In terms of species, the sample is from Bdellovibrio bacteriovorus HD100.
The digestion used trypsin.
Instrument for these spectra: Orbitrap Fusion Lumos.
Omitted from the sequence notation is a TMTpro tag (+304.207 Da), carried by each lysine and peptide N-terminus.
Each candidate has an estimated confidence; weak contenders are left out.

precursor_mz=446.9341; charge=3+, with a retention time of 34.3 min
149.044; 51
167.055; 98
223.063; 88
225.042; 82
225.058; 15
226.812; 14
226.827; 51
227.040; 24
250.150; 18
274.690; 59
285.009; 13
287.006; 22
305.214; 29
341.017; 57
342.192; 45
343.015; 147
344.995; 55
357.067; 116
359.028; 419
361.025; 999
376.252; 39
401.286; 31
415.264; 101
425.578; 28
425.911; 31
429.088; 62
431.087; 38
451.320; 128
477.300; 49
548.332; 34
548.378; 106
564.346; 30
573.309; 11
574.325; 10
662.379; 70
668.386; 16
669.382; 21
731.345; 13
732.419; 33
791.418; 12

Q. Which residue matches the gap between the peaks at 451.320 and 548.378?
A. The spacing comes out at 97.058. That corresponds to proline (P), residue mass 97.053.

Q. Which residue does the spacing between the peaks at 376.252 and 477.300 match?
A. For a gap of 101.048, the match is threonine (T), with residue mass 101.048.

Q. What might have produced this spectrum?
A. ATANEPK (99%)

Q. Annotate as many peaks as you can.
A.
451.320	y1
548.378	y2
662.379	b4
274.690	y2++
477.300	b2
376.252	b1
548.332	b3
305.214	whole tag
791.418	b5

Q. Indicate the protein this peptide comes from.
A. histidine kinase (ntrY, Q6MIW0), residues 710 to 716.

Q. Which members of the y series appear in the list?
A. y1 and y2.

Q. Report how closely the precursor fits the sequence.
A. The calculated value is m/z 446.9339, and the resulting error is +0.3 ppm.

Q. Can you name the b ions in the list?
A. b1, b2, b3, b4 and b5.